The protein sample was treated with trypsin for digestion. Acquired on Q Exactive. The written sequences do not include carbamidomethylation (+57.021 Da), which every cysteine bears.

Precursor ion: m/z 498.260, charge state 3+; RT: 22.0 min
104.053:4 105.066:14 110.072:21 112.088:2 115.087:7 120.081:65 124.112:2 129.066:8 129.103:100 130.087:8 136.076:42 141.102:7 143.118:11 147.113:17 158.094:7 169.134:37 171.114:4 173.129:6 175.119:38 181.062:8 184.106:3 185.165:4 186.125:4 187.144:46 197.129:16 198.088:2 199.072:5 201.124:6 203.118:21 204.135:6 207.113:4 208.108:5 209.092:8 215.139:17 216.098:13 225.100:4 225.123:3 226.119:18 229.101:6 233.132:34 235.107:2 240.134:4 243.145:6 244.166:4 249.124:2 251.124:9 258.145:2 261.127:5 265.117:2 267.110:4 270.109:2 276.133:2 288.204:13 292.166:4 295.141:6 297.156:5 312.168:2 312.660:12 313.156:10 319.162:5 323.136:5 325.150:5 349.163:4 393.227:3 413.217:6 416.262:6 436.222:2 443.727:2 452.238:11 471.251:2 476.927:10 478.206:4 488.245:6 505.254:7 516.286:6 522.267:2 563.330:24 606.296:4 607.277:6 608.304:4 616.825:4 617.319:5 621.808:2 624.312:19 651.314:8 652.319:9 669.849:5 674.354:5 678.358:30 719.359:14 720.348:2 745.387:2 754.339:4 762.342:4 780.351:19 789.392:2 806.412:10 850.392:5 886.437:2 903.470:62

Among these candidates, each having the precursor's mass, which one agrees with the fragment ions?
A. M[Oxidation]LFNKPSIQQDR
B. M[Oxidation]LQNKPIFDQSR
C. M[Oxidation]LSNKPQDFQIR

C - M[Oxidation]LSNKPQDFQIR. Matched fragment ions of the b and y series: 3 for A, 3 for B and 11 for C.

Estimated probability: 99%
Identified fragments:
- 104.05: Imm-M
- 112.09: Imm-R-NH3
- 120.08: Imm-F
- 158.09: y1-NH3
- 175.12: y1
- 197.13: b2-CH4SO
- 233.13: a2
- 261.13: b2
- 288.20: y2
- 416.26: y3
- 443.73: y7-NH3^2+
- 452.24: y7^2+
- 476.93: p-CH4SO^3+
- 516.29: y8^2+
- 563.33: y4
- 616.83: y10^2+
- 651.31: b11-NH3^2+
- 678.36: y5
- 789.39: y6-NH3
- 806.41: y6
- 886.44: y7-NH3
- 903.47: y7